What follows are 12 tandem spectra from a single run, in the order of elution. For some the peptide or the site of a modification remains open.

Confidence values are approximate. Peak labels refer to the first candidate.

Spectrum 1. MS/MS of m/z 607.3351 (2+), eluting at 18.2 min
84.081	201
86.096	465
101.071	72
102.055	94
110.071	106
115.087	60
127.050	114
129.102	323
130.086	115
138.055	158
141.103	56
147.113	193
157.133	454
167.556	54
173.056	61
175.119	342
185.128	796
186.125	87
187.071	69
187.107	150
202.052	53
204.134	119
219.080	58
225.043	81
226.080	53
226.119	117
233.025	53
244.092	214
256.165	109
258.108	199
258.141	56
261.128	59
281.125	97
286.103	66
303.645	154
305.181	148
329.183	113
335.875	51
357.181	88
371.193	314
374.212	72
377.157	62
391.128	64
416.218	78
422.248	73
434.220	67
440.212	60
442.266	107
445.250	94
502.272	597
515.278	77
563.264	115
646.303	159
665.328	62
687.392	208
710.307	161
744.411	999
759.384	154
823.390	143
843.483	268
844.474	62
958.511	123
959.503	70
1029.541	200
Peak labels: y1 +R 175.119 | y3 +AQ 374.212 | y4 +A 445.250 | y5 +G 502.272 | y6 +K[Carbamidomethyl] 687.392 | y7 +G 744.411 | y8 +V 843.483 | y8^2 422.248 | y9 +D 958.511 | y10 +A 1029.541 | y10^2 515.278 | b2 +LA 185.128 | b3 +A 256.165 | b4 +D 371.193 | a2 157.133 | internal-AD 187.071 | internal-AAD 258.108 | immonium L/I 86.096 | immonium Q 101.071
Possible peptides:
* LAADVGK[Carbamidomethyl]GAAQR | fairly high
Calculated monoisotopic mass: 1212.6575 Da; Mass error: -1.5 ppm; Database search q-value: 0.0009; From protein: ADP/ATP translocase 1 (SLC25A4, P12235)

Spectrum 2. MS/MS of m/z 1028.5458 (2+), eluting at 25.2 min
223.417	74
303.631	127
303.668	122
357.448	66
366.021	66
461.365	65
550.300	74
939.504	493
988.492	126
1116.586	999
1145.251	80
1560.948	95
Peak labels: no assignments
Possible peptides: none found

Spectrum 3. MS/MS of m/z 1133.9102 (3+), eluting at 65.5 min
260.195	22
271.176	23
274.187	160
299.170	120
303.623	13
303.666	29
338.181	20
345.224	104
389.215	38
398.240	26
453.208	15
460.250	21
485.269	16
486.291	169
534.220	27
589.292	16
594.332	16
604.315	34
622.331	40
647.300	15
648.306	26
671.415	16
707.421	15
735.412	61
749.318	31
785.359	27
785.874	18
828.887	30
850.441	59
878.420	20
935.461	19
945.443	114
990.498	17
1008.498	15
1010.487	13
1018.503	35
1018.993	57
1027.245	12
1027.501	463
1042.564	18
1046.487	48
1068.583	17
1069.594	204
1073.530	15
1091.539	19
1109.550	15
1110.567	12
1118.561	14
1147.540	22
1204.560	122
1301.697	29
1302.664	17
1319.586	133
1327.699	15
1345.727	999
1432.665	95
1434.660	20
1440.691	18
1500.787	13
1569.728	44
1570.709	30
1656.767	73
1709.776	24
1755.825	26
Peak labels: y8 990.498 | y11 +NKL 1345.727 | b9 945.443 | y11-H2O 1327.699 | internal-AIN 299.170
Possible peptides:
* TC[Carbamidomethyl]PVESLSAINQVEALNNLNKLNSALC[Carbamidomethyl]NRR as its M+1 isotope | very low
* QERLSPEVAPPAHRRPDHSGGSPSPPTSEPAR | very low

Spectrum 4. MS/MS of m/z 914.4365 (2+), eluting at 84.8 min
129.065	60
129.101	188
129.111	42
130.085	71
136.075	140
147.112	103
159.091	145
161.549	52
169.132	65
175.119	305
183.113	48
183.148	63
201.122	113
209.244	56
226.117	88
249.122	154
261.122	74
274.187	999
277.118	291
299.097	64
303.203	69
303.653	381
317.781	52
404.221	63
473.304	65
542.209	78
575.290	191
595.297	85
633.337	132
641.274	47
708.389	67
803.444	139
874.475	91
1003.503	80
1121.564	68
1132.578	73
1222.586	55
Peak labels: y1 +K 147.112 | y3 +GV 303.203 | y5 +GL 473.304 | y6 +C[Carbamidomethyl] 633.337 | y8 +GI 803.444 | y9 +A 874.475 | y11 +EE 1132.578 | b2 +FE 277.118 | y1-H2O 129.101 | y1-NH3 130.085 | a2 249.122
Possible peptides:
* FEIGTM[Oxidation]EEAGIC[Carbamidomethyl]GLGVK as its M+1 isotope | high
Calculated monoisotopic mass: 1825.8590 Da; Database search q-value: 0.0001; From protein: Gamma-taxilin (TXLNG, Q9NUQ3)

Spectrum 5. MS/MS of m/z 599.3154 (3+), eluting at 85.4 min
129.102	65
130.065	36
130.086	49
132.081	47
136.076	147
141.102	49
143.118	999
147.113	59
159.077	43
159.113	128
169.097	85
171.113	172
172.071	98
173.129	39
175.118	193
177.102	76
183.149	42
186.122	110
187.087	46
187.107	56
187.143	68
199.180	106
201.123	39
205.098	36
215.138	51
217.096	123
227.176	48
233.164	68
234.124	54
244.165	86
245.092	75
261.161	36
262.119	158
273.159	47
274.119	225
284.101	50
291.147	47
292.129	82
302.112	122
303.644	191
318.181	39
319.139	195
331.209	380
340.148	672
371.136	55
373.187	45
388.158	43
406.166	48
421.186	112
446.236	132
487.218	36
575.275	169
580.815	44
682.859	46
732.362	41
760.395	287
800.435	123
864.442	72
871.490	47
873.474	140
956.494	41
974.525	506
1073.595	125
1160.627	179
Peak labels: y1 +R 175.118 | y3 +GV 331.209 | y4 +D 446.236 | y5 +E 575.275 | y6 +K[Carbamidomethyl] 760.395 | y7 +L 873.474 | y8 +T 974.525 | y9 +V 1073.595 | y10 +S 1160.627 | y10^2 580.815 | y12^2 +GF 682.859 | b2 +GI 171.113 | b3 +F 318.181 | a2 143.118 | internal-SV-CO 159.113 | internal-SV-H2O 169.097 | internal-NG 172.071 | internal-VT-CO 173.129 | internal-GF-CO 177.102 | internal-SV 187.107 | internal-TL-CO 187.143 | internal-VT 201.123 | internal-GF 205.098 | internal-TL 215.138 | internal-IF-CO 233.164 | internal-FN-CO 234.124 | internal-IF 261.161 | internal-FN 262.119 | internal-GFS-H2O 274.119 | internal-GFS 292.129 | internal-FNG 319.139 | internal-K[Carbamidomethyl]EDG 487.218
Possible peptides:
* GIFNGFSVTLK[Carbamidomethyl]EDGVR | medium

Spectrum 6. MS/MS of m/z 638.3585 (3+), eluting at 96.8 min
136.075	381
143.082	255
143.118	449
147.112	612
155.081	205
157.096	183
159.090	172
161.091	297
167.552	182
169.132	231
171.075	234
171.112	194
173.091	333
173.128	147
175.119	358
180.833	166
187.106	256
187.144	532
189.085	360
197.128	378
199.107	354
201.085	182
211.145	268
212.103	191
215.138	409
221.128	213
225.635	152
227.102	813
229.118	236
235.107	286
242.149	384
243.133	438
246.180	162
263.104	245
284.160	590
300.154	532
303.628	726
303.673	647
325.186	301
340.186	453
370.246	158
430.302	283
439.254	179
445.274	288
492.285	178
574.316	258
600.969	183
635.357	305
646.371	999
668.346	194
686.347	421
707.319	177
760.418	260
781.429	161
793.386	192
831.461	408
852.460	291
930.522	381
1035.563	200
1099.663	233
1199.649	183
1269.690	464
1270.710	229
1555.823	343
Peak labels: y1 +K 147.112 | y2 +V 246.180 | y4 +AQ 445.274 | y5 +E 574.316 | y6 +K[Carboxymethyl] 760.418 | y7 +A 831.461 | y8 +V 930.522 | y11 +PEI 1269.690 | y11^2 635.357 | b2 +ST 189.085 | b2-H2O 171.075 | b3-H2O 284.160 | a2 161.091 | internal-LPE 340.186 | internal-PEIV 439.254
Possible peptides:
* STLQTLPEIVAK[Carboxymethyl]EAQVK | medium

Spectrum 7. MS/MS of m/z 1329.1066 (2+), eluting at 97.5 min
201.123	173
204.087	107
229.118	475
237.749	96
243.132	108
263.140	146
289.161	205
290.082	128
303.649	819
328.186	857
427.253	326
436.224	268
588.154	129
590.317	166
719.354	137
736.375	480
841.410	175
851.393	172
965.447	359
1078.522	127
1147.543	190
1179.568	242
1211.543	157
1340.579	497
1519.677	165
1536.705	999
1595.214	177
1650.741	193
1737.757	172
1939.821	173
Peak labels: no assignments
Possible peptides: unidentified

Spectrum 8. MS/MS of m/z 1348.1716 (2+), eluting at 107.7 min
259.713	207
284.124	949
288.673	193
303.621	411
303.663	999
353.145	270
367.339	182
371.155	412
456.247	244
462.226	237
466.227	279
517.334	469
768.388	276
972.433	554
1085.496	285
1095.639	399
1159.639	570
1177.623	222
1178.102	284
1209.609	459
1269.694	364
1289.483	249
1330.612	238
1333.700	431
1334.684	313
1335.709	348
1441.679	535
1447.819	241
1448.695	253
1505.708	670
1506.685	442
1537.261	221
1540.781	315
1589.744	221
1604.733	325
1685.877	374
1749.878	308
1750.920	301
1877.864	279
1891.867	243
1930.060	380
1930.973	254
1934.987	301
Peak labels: y5 517.334 | y11 1159.639 | y13 +SS 1333.700 | y17 1749.878 | y19 +GQ 1934.987 | y24^2 1209.609 | b14 1448.695 | y11-CH4SO 1095.639
Possible peptides:
* LYPGESIGQTSDISSPELM[Oxidation]GVGSLLK as its M+1 isotope | fairly high
Calculated monoisotopic mass: 2693.3470 Da; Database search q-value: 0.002; From protein: E3 ubiquitin-protein ligase HERC2 (HERC2, O95714)

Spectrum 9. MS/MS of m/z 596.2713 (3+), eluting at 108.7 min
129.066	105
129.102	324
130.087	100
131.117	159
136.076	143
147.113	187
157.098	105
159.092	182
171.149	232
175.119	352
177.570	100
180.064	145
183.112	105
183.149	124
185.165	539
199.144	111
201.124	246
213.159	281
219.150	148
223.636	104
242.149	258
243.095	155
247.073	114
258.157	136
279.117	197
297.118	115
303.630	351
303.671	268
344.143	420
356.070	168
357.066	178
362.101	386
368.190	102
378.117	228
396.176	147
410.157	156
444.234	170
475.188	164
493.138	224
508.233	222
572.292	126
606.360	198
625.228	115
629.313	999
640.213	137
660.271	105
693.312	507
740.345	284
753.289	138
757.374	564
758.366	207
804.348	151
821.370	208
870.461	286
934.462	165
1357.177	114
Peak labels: y1 +R 175.119 | y3 +WM[Oxidation] 508.233 | y5 +GQ 693.312 | y6 +Q 821.370 | y7 +L 934.462 | b3 +IDD 344.143 | b4 +M 475.188 | b6 +MF 753.289 | y2-CH4SO 258.157 | y3-CH4SO 444.234 | y4-CH4SO 572.292 | y5-CH4SO 629.313 | y6-CH4SO 757.374 | y6-NH3 804.348 | y7-CH4SO 870.461 | a2 201.124 | internal-DDM 362.101 | internal-DMM 378.117 | internal-MMF 410.157 | internal-DDMM 493.138 | immonium W 159.092
Possible peptides:
* IDDMMFVLQGQWM[Oxidation]R as its M+1 isotope | fairly high
Calculated monoisotopic mass: 1784.8048 Da; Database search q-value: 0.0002; From protein: Cytochrome b-c1 complex subunit 1, mitochondrial (UQCRC1, P31930)

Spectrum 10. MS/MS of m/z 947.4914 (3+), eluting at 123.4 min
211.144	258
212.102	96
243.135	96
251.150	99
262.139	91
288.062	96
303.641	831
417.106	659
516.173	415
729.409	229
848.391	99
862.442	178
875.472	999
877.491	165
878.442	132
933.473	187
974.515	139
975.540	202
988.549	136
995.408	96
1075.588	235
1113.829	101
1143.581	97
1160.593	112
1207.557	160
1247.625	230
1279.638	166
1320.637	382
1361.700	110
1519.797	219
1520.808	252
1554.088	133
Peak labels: y7 875.472 | y8 +L 988.549 | y9 +S 1075.588 | y13 1519.797 | y20^2 1160.593 | b2 +HL 251.150 | b9 995.408 | b11 +LV 1207.557 | b12 +L 1320.637 | y13 M+1 1520.808
Possible peptides:
* HLPDGC[Carbamidomethyl]PAM[Oxidation]LVLPLYASLPYAQQLR as its M+1 isotope | fairly high
Calculated monoisotopic mass: 2838.4561 Da; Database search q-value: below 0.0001; From protein: ATP-dependent RNA helicase DHX33 (DHX33, Q9H6R0)

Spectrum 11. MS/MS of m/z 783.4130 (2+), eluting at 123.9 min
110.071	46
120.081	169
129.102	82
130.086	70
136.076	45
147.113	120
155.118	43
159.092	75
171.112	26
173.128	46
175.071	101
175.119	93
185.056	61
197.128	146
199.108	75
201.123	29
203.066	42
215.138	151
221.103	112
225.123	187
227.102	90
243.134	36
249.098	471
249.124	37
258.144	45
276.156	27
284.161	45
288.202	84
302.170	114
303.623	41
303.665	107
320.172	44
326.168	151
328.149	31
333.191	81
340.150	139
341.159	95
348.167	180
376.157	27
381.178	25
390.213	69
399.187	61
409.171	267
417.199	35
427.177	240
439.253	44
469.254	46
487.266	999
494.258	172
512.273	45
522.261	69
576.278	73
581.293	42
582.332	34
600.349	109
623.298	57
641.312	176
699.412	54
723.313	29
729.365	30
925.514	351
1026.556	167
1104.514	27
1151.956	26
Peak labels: y1 +K 147.113 | y2 +W 333.191 | y3 +G 390.213 | y4 +P 487.266 | y5 +L 600.349 | y6 +V 699.412 | y8 +PE 925.514 | y9 +T 1026.556 | b2 +EL 243.134 | b3 +D[Dehydrated] 340.150 | b4 +S 427.177 | b6 +IT 641.312 | y1-H2O 129.102 | y1-NH3 130.086 | y4-H2O 469.254 | b2-H2O 225.123 | b4-H2O 409.171 | b5-H2O 522.261 | b6-H2O 623.298 | a2 215.138 | a4 399.187 | internal-TP-CO 171.112 | internal-SI-CO 173.128 | internal-D[Dehydrated]S 185.056 | internal-TP 199.108 | internal-SI 201.123 | internal-PE 227.102 | internal-SIT-H2O 284.161 | internal-SIT 302.170 | internal-PEV 326.168 | internal-TPE 328.149 | internal-PGW 341.159 | internal-PEVL 439.253 | immonium W 159.092
Possible peptides:
* ELD[Dehydrated]SITPEVLPGWK | medium
* ELDS[Dehydrated]ITPEVLPGWK | very low
From protein: MICOS complex subunit MIC60 (IMMT, Q16891)

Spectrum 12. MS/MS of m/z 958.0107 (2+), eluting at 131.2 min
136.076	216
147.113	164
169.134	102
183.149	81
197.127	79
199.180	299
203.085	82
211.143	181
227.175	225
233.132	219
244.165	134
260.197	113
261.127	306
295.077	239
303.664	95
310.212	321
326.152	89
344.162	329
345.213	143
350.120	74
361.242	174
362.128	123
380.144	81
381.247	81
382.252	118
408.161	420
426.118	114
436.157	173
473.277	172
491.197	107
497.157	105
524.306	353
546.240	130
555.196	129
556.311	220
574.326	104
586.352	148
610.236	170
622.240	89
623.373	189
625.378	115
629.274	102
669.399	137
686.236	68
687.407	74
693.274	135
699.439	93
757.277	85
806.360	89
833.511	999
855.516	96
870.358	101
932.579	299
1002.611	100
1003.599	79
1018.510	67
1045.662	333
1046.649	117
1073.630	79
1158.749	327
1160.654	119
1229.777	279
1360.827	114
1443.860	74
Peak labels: y1 +K 147.113 | y2 +I 260.197 | y3 +T 361.242 | y4 +Y 524.306 | y5 +V 623.373 | y7 +PL 833.511 | y8 +V 932.579 | y9 +L 1045.662 | y10 +L 1158.749 | y11 +A 1229.777 | y12 +M 1360.827 | b3 +MLM[Dioxidation] 408.161 | b4 +M[Oxidation] 555.196 | b5 +M 686.236 | b6 +A 757.277 | b7 +L 870.358 | y13-CH4SO 1443.860 | b4-CH4SO 491.197 | b5-CH4SO 622.240 | b6-CH4SO 693.274 | b7-CH4SO 806.360 | b9-CH4SO 1018.510 | internal-VP-CO 169.134 | internal-PL-CO 183.149 | internal-VP 197.127 | internal-LL-CO 199.180 | internal-MA 203.085 | internal-PL 211.143 | internal-LL 227.175 | internal-LVP 310.212 | internal-M[Oxidation]MA 350.120 | internal-PLVY 473.277 | internal-PLVYT 574.326 | internal-PLVYTI 687.407 | immonium Y 136.076
Possible peptides:
* MLM[Dioxidation]M[Oxidation]MALLVPLVYTIK | low
* M[Dioxidation]LMM[Oxidation]MALLVPLVYTIK | very low
From protein: Cytochrome c1, heme protein, mitochondrial (CYC1, P08574)

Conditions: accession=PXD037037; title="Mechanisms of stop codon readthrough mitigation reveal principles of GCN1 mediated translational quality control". The study's record names Caenorhabditis elegans and Homo sapiens. Proteolytic enzyme: trypsin. Fragment spectra were generated by HCD and measured on Q Exactive HF.